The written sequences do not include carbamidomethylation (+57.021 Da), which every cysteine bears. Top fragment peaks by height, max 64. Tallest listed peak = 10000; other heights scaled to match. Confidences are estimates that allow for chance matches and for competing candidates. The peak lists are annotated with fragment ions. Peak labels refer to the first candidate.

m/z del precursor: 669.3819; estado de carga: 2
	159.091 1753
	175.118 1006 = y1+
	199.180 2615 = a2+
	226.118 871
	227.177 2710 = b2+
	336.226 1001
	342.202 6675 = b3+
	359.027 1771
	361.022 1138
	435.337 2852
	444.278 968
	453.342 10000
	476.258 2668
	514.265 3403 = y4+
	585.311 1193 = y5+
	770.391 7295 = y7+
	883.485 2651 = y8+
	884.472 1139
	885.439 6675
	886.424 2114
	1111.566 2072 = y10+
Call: ILDLLGQAPNQR
Est. probability: 0.99
Calculated monoisotopic mass: 1336.7463 Da | Intensity explained: 47% | Bonds covered: 7 of 11 | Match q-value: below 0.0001 | Source protein: Methionine--tRNA ligase (metG, P9WFU5) | Residues: 474-485 | Neutral mass: 1336.749 Da | Order not fixed by the main ion series: G6-Q7, P9-Q11

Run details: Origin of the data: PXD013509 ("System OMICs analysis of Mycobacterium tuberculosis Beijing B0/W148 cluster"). The sample material stems from Mycobacterium tuberculosis. Proteogenomic and multi-omics characterisation of Mycobacterium tuberculosis strain RUS_B0, a representative of the Beijing B0/W148 cluster, compared with reference strain H37Rv. Label-free proteomics of cultured cells was combined with genome and RNA-seq data to find expression differences, correct gene start sites and identify new genes; the H37Rv proteome came from a separate dataset. Experimental condition: material: cells; medium: Middlebrook 7H9 with OADC; extract: whole-cell lysate, in-gel trypsin digest. Proteolysis: trypsin. The spectra were recorded on Q Exactive.